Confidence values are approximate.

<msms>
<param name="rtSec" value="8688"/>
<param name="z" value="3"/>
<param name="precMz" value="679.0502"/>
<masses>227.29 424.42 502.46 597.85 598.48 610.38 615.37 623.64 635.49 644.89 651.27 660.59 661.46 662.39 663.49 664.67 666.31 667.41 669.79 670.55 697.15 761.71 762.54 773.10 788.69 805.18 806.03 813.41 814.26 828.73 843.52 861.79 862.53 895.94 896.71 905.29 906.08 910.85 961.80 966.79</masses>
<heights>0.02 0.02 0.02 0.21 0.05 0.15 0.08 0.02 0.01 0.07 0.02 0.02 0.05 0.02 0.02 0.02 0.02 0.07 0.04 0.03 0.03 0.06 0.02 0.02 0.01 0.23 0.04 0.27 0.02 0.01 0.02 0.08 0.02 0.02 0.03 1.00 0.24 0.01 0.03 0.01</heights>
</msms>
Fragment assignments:
905.29 → y17^2
805.18 → y15^2
597.85 → y17-18^3
861.79 → y16^2
761.71 → y14^2
961.80 → y18^2
697.15 → y13^2
502.46 → y10^2
Rank 1: LLSLSEFIEGVKGDSTIVK, probability 99%
Modified residues: none; Chemical formula: C92H155N21O30; Theoretical neutral mass: 2034.1249 Da; Precursor mass error: +1.9 ppm; Backbone bonds with an ion: 7 of 18; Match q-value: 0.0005; Residues whose order the peaks leave open: F7-E9, G10-K19

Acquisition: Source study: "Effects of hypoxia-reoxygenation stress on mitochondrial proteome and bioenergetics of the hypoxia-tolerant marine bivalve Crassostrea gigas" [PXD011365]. The sample was sourced from Magallana gigas. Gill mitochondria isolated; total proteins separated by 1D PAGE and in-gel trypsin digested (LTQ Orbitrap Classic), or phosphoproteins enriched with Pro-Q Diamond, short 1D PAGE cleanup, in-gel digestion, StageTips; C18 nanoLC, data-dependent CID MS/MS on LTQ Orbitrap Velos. The sample: material: gill mitochondria; extract: phosphoprotein-enriched mitochondrial proteins. The protein sample was treated with trypsin for digestion. Fragmentation technique: CID. Expect fragment mass errors of up to 0.5 m/z.